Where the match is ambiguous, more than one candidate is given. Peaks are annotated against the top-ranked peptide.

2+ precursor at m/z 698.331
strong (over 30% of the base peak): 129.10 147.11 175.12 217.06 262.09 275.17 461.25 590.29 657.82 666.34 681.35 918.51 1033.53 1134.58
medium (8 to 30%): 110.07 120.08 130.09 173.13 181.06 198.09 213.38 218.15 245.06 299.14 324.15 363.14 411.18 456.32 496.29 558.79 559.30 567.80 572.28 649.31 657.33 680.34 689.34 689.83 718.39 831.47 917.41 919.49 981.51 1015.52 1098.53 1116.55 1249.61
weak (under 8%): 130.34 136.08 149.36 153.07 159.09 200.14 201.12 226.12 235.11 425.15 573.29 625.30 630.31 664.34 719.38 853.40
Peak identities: 147.11 = y1, 218.15 = y2, 275.17 = y3, 461.25 = y4, 590.29 = y5, 718.39 = y6, 831.47 = y7, 918.51 = y8, 1033.53 = y9, 1134.58 = y10, 567.80 = y10 2+, 262.09 = b2, 363.14 = b3, 129.10 = y1-H2O, 130.09 = y1-NH3, 200.14 = y2-H2O, 201.12 = y2-NH3, 572.28 = y5-H2O, 1015.52 = y9-H2O, 1116.55 = y10-H2O, 558.79 = y10-H2O 2+, 198.09 = b2-CH4SO, 245.06 = b2-NH3, 299.14 = b3-CH4SO, 917.41 = b8-H2O, 666.34 = precursor-CH4SO 2+, 689.83 = precursor-NH3 2+, 159.09 = immonium W
Best match: M(ox)NTDSLKEWGAK
P(correct): 0.99
Elemental formula: C59H94N16O21S
Explained intensity: 63%
Neutral mass: 1394.647 Da

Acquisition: This one is from Maribacter sp. MAR_2009_72. The sample: strain: MAR_2009_72 (DSM 29384); material: cells; medium: HaHa_100V with 0.3 g/L casamino acids; treatment: galactose; dose: 2 g/L; time: harvest at OD600 0.25. Enzyme used for proteolysis: trypsin. Fragment spectra were generated by HCD and measured on Q Exactive HF.